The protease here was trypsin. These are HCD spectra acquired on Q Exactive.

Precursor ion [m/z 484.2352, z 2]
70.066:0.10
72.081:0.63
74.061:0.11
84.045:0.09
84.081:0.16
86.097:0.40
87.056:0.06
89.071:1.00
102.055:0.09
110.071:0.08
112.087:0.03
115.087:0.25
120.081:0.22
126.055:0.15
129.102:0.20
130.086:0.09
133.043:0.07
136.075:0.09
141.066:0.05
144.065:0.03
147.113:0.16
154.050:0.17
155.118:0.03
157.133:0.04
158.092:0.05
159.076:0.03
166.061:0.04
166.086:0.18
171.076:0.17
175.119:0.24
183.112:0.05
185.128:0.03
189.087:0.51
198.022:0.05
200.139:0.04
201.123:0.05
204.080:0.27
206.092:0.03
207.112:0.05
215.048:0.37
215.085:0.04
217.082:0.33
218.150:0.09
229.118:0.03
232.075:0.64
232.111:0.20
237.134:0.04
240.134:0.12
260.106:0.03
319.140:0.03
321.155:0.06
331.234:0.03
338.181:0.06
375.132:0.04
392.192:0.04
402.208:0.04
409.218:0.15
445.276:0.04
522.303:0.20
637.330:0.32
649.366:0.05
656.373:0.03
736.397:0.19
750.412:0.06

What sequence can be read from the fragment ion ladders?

The precursor's neutral mass is 966.456 Da, given m/z 484.2352 and charge 2+.

y series | from C-terminus | start H2O + H+ (19.018):
y1 175.119: +156.101 = R
y2 338.181: +163.062 = Y
y3 409.218: +71.037 = A
y4 522.303: +113.085 = L/I
y5 637.330: +115.027 = D
y6 736.397: +99.067 = V
Step from the last y ion to MH+: 231.07 = maybe A + C(+57.02); order not shown

That gives [231.07 Da]VDLAYR; these steps do not settle the rest. Leu and Ile weigh the same, so both are written L.

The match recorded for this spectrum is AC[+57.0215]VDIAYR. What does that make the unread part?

Gap 231.07 -> AC[+57.0215] (231.068)
Its calculated mass is 966.459 Da, and the precursor gives 966.456.

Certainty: firm, 99%
Peak labels: 175.119 y1+, 338.181 y2+, 409.218 y3+, 522.303 y4+, 637.330 y5+, 736.397 y6+, 232.075 b2+, 158.092 y1-NH3+, 321.155 y2-NH3+, 392.192 y3-NH3+, 204.080 a2+, 375.132 internal C[+57.0215]VD, 72.081 Imm-V, 86.097 Imm-L/I, 112.087 Imm-R-NH3, 133.043 Imm-C(cam), 136.075 Imm-Y